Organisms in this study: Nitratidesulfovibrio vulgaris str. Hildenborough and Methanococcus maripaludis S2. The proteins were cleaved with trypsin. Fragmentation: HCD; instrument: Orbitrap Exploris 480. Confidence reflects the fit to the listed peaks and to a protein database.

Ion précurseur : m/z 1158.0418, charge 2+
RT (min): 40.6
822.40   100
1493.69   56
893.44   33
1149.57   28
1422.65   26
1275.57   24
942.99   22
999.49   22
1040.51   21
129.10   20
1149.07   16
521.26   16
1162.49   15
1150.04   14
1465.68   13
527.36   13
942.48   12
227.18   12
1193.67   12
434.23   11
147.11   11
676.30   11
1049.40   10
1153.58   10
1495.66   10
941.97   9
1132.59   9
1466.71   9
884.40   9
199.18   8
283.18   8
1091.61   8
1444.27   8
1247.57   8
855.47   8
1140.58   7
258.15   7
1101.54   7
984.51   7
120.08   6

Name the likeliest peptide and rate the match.
1. AMDDREAMELIFAPGFSSAEK	99%

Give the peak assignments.
822.40 = y(8); 1493.69 = b(13); 893.44 = y(9); 1422.65 = b(12); 1275.57 = b(11); 942.99 = y(17)++ 2nd isotope; 999.49 = y(18)++; 1040.51 = y(10); 129.10 = y(1)-H2O; 521.26 = y(5); 1162.49 = b(10); 1465.68 = a(13); 942.48 = y(17)++ isotope; 227.18 = int LI; 434.23 = y(4); 147.11 = y(1); 1049.40 = b(9); 1153.58 = y(11); 941.97 = y(17)++; 199.18 = int LI-CO; 1247.57 = a(11); 258.15 = y(2)-H2O; 120.08 = immonium F

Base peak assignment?
The annotation at m/z 822.40 is y(8), which stands for the last 8 residues (PGFSSAEK), charge 1+.

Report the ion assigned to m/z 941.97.
m/z 941.97 is due to y(17)++, that is, the last 17 residues (REAMELIFAPGFSSAEK), charge 2+.

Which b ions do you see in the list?
b9, b10, b11, b12 and b13.